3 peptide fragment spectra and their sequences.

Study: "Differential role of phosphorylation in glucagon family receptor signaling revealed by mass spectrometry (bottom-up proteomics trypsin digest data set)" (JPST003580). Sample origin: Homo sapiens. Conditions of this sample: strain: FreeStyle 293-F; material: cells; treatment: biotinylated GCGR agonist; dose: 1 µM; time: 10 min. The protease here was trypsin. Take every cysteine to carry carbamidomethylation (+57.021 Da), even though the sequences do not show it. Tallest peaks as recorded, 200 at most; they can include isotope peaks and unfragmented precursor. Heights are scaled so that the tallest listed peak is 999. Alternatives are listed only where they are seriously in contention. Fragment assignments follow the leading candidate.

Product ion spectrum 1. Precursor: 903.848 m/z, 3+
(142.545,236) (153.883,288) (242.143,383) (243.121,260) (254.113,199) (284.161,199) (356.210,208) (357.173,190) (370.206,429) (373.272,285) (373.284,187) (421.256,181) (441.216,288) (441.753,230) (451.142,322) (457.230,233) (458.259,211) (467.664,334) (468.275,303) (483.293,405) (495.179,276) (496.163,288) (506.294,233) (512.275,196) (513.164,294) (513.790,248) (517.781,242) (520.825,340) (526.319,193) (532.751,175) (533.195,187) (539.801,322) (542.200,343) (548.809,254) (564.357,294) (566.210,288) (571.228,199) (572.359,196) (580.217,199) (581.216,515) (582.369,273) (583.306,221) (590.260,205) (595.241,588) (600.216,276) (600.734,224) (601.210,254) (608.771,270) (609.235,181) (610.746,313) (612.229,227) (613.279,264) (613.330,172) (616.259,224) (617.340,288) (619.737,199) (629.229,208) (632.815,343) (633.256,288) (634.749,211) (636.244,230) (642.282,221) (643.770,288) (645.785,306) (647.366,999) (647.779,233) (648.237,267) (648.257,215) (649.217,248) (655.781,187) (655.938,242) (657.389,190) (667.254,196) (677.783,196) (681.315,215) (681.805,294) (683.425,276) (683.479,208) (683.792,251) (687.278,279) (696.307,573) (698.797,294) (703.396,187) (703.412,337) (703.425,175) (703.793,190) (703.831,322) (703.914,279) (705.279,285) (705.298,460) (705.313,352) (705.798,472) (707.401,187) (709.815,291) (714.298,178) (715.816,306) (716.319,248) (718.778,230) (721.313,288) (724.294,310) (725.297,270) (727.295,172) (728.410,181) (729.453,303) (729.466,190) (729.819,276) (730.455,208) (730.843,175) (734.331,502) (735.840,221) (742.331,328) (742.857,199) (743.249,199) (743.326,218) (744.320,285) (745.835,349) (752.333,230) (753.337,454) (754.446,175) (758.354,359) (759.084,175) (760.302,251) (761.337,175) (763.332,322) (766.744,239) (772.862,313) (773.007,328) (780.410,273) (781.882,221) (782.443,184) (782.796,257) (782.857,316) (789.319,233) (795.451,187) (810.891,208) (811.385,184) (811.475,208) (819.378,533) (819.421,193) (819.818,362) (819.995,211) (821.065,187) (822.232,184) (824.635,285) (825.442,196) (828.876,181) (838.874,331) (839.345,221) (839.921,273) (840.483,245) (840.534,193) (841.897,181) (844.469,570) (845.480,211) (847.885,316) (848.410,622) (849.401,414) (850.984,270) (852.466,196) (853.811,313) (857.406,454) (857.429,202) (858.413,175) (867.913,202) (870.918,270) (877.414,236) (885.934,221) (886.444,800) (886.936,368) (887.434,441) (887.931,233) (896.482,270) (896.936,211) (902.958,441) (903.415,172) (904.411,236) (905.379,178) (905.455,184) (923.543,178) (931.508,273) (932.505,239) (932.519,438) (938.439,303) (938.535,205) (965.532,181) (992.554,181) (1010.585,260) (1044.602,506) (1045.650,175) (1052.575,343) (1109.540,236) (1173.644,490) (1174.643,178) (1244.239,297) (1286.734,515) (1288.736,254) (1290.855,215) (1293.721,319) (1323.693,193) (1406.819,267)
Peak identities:
373.284,y3 +LLK
729.453,y6 +LNE
844.469,y7 +D
931.508,y8 +S
1044.602,y9 +I
1173.644,y10 +E
1286.734,y11 +L
850.984,y15++
370.206,b3 +IQQ
483.293,b4 +L
582.369,b5 +V
825.442,b7 +QD
938.535,b8 +I
513.790,y9-H2O++
564.357,b5-H2O
992.554,b9-NH3
1293.721,b12-NH3
1406.819,b13-NH3
730.455,y6 isotope
932.505,y8 isotope
1174.643,y10 isotope
Rank 1: IQQLVQDIASLTLLEISDLNELLK, probability 90%
Matched intensity: 12% | Backbone bonds with an ion: 13 of 23 | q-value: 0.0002 | Source protein: Large ribosomal subunit protein bL12m (MRPL12, P52815) | Location: 64-87 | Neutral mass: 2708.522 Da

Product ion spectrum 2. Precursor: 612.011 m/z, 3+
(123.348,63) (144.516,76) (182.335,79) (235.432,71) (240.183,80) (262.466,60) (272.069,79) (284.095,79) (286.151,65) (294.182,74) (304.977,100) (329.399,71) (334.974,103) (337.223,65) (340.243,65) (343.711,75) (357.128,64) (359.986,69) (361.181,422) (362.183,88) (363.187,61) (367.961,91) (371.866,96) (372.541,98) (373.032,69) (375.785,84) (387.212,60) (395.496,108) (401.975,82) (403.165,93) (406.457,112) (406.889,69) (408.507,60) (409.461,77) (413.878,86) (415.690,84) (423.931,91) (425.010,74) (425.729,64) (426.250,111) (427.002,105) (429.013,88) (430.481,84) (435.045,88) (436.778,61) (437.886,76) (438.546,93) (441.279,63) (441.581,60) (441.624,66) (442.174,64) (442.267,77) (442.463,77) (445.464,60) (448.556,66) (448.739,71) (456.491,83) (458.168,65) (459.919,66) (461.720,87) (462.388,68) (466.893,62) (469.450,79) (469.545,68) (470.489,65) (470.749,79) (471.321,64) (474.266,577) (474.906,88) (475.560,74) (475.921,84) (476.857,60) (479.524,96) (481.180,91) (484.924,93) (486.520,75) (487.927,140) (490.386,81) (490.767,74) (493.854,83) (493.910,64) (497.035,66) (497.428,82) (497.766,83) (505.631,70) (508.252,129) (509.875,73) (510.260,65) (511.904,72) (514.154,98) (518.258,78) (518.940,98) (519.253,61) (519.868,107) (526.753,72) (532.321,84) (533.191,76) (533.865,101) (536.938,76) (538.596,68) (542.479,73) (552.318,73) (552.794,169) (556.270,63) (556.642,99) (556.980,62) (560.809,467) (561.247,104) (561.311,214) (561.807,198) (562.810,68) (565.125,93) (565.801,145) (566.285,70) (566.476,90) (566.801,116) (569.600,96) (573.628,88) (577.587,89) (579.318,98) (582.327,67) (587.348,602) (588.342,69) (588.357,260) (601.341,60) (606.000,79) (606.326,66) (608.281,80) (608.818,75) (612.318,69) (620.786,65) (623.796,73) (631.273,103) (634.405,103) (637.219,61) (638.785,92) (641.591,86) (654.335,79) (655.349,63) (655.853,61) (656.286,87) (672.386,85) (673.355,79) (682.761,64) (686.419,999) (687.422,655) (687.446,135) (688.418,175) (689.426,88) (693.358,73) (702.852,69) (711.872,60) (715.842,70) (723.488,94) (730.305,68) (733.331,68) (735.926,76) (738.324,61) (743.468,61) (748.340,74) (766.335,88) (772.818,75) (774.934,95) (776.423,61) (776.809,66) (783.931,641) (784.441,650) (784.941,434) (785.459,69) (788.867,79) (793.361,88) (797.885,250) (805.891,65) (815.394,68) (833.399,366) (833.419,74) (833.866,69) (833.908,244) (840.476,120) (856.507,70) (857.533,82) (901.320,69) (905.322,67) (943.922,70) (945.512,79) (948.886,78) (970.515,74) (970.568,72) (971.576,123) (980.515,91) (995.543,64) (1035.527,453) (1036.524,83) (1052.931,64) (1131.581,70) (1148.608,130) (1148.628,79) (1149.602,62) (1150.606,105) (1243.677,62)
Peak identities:
361.181,y3 +GER
474.266,y4 +L
587.348,y5 +L
294.182,y5++
686.419,y6 +V
343.711,y6++
856.507,y8 +GI
970.568,y9 +N
783.931,y14++
840.476,y15++ +L
634.405,b6
1035.527,b10
518.258,b10++
1148.608,b11 +I
286.151,y2-H2O
774.934,y14-H2O++
1131.581,b11-NH3
565.801,b11-H2O++
566.285,b11-NH3++
606.000,prec-H2O+++
606.326,prec-NH3+++
362.183,y3 isotope
588.357,y5 isotope
687.422,y6 isotope
1036.524,b10 isotope
1149.602,b11 isotope
Rank 1: GPLPLRDDNGIVLLGER, probability 99%
Matched intensity: 28% | Backbone bonds with an ion: 10 of 16 | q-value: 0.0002 | Source protein: Serine/threonine-protein kinase mTOR (MTOR, P42345) | Location: 1370-1386 | Neutral mass: 1833.011 Da

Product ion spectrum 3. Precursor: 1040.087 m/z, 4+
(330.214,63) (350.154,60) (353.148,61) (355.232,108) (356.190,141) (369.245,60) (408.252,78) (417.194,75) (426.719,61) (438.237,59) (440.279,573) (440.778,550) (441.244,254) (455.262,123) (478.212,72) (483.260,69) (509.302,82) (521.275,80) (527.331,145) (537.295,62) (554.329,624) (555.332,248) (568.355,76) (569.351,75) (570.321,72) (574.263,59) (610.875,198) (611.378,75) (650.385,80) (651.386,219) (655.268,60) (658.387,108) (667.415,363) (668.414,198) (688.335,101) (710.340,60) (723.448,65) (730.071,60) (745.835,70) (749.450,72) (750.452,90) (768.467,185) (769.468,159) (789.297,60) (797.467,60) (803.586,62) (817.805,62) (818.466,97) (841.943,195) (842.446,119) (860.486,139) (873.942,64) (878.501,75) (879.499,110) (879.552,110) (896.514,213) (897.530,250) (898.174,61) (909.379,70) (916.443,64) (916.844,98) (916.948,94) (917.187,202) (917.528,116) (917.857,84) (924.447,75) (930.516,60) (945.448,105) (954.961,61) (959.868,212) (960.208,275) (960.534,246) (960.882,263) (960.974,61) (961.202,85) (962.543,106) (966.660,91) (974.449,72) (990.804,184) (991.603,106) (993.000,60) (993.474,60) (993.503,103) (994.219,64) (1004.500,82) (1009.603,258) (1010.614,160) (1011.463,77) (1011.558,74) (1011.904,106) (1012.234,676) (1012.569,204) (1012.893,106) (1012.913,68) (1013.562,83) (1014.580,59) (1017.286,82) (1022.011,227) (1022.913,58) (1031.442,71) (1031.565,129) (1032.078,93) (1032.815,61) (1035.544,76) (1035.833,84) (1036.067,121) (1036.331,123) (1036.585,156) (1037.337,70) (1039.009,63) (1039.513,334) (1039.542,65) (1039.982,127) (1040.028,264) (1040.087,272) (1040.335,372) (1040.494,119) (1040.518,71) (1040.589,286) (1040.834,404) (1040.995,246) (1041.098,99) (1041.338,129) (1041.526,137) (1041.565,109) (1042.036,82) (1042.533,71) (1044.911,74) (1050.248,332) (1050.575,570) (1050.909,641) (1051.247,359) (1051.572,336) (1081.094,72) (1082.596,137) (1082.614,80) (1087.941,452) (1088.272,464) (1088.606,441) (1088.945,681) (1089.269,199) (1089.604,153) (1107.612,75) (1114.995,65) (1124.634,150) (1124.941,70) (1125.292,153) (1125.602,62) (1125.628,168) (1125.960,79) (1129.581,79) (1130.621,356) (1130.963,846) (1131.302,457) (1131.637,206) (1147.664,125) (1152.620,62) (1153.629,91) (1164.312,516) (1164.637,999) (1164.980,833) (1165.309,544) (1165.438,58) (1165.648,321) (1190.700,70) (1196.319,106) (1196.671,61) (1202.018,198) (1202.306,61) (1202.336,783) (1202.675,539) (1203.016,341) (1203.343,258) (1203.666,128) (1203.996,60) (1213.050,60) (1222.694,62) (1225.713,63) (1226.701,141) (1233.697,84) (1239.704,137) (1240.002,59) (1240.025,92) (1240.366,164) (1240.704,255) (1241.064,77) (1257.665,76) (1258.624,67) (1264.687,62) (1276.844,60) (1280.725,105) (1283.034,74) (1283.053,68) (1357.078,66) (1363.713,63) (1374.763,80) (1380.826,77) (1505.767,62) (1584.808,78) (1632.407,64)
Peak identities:
879.552,y8
440.279,y8++
610.875,y11++ +LID
1147.664,y21++
1225.713,y23++ +GV
1374.763,y26++ +GLQ
916.844,y26+++
959.868,y27+++ +E
1050.248,y30+++ +DGV
1087.941,y31+++ +L
1130.621,y32+++ +Q
1164.312,y33+++ +T
1202.018,y34+++ +L
1239.704,y35+++ +L
441.244,b4
554.329,b5 +L
667.415,b6 +L
768.467,b7 +T
896.514,b8 +Q
1009.603,b9 +L
1124.634,b10 +D
1280.725,b12 +GV
537.295,b5-NH3
650.385,b6-NH3
750.452,b7-H2O
878.501,b8-H2O
879.499,b8-NH3
991.603,b9-H2O
1107.612,b10-NH3
1035.833,prec-NH3++++
1040.087,prec++++
355.232,internal-QLL
356.190,internal-NQL
455.262,internal-VNQL
440.778,y8++ isotope
555.332,b5 isotope
611.378,y11++ isotope
668.414,b6 isotope
769.468,b7 isotope
960.208,y27+++ isotope
960.534,y27+++ 2nd isotope
1010.614,b9 isotope
1040.335,prec++++ isotope
1040.589,prec++++ 2nd isotope
1040.834,prec++++ 3rd isotope
1050.575,y30+++ isotope
1050.909,y30+++ 2nd isotope
1051.247,y30+++ 3rd isotope
1088.272,y31+++ isotope
1088.606,y31+++ 2nd isotope
1088.945,y31+++ 3rd isotope
1130.963,y32+++ isotope
1131.302,y32+++ 2nd isotope
1131.637,y32+++ 3rd isotope
1164.637,y33+++ isotope
1164.980,y33+++ 2nd isotope
1165.309,y33+++ 3rd isotope
Rank 1: VVNQLLTQLDGVEGLQGVYVLAATSRPDLIDPALLRPGR, probability 90%
Matched intensity: 51% | Backbone bonds with an ion: 13 of 38 | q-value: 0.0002 | Source protein: Peroxisomal ATPase PEX1 (PEX1, O43933) | Location: 960-998 | Neutral mass: 4156.319 Da